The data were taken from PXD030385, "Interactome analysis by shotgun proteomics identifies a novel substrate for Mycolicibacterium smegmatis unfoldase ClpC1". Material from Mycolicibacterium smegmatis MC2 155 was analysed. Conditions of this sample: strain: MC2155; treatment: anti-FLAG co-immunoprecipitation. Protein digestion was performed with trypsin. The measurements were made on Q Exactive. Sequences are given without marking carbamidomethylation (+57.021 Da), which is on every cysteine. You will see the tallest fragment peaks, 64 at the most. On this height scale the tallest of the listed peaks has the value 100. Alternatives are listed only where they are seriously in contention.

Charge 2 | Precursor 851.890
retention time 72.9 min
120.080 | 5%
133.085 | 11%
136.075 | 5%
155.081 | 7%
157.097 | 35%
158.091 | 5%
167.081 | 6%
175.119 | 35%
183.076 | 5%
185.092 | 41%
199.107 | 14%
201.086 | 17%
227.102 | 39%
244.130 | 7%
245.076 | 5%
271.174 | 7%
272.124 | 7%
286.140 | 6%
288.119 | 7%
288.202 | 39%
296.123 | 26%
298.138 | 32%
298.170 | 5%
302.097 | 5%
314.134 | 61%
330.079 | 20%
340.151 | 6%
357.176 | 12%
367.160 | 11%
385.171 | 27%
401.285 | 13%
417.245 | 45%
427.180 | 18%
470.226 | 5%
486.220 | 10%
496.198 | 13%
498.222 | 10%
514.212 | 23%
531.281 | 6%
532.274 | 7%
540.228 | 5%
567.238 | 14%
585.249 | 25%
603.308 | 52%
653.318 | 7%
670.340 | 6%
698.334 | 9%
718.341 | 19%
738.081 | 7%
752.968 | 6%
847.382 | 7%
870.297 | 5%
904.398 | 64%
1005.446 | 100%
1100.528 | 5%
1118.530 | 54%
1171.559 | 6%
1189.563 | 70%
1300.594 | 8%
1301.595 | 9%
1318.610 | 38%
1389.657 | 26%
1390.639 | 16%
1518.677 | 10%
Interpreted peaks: 175.12 is y1 +R, 288.20 is y2 +L, 417.25 is y3 +E, 532.27 is y4 +D, 603.31 is y5 +A, 718.34 is y6 +D, 847.38 is y7 +E, 904.40 is y8 +G, 1005.45 is y9 +T, 1118.53 is y10 +L, 1189.56 is y11 +A, 1318.61 is y12 +E, 1389.66 is y13 +A, 1518.68 is y14 +E, 185.09 is b2 +SP, 314.13 is b3 +E, 385.17 is b4 +A, 514.21 is b5 +E, 585.25 is b6 +A, 698.33 is b7 +L, 158.09 is y1-NH3, 271.17 is y2-NH3, 1100.53 is y10-H2O, 1171.56 is y11-H2O, 1300.59 is y12-H2O, 167.08 is b2-H2O, 296.12 is b3-H2O, 367.16 is b4-H2O, 496.20 is b5-H2O, 567.24 is b6-H2O, 157.10 is a2, 286.14 is a3, 357.18 is a4, 486.22 is a5, 670.34 is a7, 183.08 is int EA-H2O, 199.11 is int PE-CO, 201.09 is int EA, 227.10 is int PE, 245.08 is int ED, 272.12 is int AEA, 288.12 is int TGE, 298.14 is int PEA, 302.10 is int GED, 427.18 is int PEAE, 498.22 is int PEAEA, 1301.60 is y12-H2O M+1
Peptide candidates:
1. SPEAEALTGEDADELR	secure, 99%
Modifications: none
Formula: C69H111N19O31
Explained intensity: 89%
Backbone bonds with an ion: 14 of 15
Protein match: Tetratricopeptide TPR_4 (MSMEI_3665, I7G3J3)
Species: Mycolicibacterium smegmatis
Observed mass: 1701.765 Da
Order not shown by the fragments: S1-P2